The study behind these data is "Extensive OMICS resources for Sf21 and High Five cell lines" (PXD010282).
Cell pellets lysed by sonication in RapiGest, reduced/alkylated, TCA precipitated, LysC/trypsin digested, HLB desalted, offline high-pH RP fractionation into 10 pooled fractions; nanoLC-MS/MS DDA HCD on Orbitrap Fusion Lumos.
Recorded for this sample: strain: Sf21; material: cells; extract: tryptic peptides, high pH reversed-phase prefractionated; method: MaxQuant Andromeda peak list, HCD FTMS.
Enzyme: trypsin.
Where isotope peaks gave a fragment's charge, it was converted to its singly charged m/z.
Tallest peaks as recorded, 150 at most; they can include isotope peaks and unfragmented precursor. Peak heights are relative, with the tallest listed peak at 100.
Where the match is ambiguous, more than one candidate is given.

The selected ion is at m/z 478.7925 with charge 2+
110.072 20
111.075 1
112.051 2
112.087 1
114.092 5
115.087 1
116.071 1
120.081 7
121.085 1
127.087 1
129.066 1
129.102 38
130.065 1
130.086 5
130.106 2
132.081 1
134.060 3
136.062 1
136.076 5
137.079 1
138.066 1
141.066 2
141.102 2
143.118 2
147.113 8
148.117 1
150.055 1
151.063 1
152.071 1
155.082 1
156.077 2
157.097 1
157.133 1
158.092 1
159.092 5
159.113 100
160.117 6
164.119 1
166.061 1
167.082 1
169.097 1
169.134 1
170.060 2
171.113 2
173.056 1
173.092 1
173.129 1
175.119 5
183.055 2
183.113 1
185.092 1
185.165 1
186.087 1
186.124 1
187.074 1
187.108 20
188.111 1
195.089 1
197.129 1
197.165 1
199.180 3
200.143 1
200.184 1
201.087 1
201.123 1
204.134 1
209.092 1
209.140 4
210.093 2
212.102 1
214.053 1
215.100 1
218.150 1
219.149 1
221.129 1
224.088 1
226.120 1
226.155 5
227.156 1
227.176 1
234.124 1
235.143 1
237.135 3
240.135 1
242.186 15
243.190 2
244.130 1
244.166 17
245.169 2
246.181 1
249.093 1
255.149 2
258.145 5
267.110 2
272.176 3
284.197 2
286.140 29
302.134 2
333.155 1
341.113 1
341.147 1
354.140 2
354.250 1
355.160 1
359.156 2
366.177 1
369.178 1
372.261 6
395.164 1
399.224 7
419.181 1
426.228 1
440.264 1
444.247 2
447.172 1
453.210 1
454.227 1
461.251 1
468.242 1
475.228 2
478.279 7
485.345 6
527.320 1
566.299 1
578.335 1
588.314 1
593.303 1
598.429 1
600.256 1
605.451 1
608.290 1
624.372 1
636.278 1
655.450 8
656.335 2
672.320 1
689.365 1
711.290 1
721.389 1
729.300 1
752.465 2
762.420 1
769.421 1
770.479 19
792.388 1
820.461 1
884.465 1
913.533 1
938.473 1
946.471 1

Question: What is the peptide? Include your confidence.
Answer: SVDGILKPK
Probability correct: 0.99

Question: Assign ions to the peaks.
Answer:
y1-18: 129.102
y1-17: 130.086
y1-18 13C: 130.106
int. GI-28: 143.118
y1: 147.113
y1 13C: 148.117
a2: 159.113
a2 13C: 160.117
b2-18: 169.097
int. GI: 171.113
int. DG: 173.056
b2: 187.108
b2 13C: 188.111
int. IL-28: 199.180
int. IL-28 13C: 200.184
y2-18: 226.155
y2-18 13C: 227.156
int. IL: 227.176
int. LK: 242.186
int. LK 13C: 243.190
y2: 244.166
y2 13C: 245.169
int. GIL: 284.197
int. DGI: 286.140
b3: 302.134
b4-18: 341.147
y3-18: 354.250
b4: 359.156
y3: 372.261
int. DGIL: 399.224
b5-18: 454.227
y4: 485.345
y5: 598.429
y6: 655.450
y7-18: 752.465
y7: 770.479

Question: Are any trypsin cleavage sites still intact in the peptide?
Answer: No missed sites.

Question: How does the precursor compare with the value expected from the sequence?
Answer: The theoretical m/z is 478.7924, which gives an error of +0.2 ppm.